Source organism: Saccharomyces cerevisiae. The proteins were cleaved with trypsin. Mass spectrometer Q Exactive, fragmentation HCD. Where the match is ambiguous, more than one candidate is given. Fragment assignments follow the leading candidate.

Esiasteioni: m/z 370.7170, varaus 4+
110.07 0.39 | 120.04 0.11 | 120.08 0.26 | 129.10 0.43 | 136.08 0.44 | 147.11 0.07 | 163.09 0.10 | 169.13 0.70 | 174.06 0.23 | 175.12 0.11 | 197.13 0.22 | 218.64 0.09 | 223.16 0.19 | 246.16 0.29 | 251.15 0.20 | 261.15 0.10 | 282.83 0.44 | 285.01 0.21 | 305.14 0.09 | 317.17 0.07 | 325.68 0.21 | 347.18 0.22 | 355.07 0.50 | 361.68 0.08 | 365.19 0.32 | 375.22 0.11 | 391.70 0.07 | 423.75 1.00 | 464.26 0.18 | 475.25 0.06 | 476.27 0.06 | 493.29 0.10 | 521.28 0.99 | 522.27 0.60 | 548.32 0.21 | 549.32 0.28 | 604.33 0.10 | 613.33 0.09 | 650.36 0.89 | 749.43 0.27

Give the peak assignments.
- y(1), 175.12
- y(2), 246.16
- y(4), 522.27
- y(5), 650.36
- y(5)²⁺, 325.68
- y(6), 749.43
- y(6)²⁺, 375.22
- y(7)²⁺, 423.75
- y(7)³⁺, 282.83
- b(2), 251.15
- b(3), 365.19
- b(4), 464.26
- b(5), 521.28
- b(5)²⁺, 261.15
- y(5)-NH3²⁺, 317.17
- y(10)-H2O²⁺, 549.32
- b(3)-H2O, 347.18
- a(2), 223.16
- a(5), 493.29
- int(PV-CO), 169.13
- int(PV), 197.13
- Imm-H, 110.07
- Imm-F, 120.08

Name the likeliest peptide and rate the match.
HINVGIPVKFEAR
Match confidence: 0.99

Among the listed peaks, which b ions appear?
b2, b3, b4 and b5.

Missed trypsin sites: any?
missed=1; after K9.